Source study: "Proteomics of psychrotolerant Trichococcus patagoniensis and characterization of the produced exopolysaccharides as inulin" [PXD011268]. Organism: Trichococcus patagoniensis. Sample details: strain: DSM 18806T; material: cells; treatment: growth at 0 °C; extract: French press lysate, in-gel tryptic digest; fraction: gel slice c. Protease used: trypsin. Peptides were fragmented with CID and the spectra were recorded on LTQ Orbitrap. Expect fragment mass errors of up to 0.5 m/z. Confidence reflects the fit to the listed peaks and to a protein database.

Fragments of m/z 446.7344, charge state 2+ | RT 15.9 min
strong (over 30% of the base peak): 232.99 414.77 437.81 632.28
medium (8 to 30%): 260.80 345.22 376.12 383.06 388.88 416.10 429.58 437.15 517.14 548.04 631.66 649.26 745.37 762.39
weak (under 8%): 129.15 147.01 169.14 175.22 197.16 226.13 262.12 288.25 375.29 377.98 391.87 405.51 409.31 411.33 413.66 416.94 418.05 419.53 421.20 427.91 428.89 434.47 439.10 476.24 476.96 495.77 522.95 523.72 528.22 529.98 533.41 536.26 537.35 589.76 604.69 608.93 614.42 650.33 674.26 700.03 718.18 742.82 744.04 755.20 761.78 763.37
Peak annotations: 232.99 -> a2, 260.80 -> b2, 345.22 -> y3, 376.12 -> b3, 416.10 -> y4, 416.94 -> y4 iso1, 437.81 -> precursor-H2O(2+), 476.96 -> b4, 517.14 -> y5, 529.98 -> b5-H2O, 548.04 -> b5, 632.28 -> y6, 718.18 -> b7, 745.37 -> y7
Possible peptides:
1. M(+15.99)IDTAGIR, probability 99%
Mods: oxidation on M1
Calculated monoisotopic mass: 891.4484 Da
Share of listed intensity explained: 51%
Backbone bonds with an ion: 6 of 7
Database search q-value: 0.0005
Species: Trichococcus patagoniensis
Residues whose order the peaks leave open: G6-I7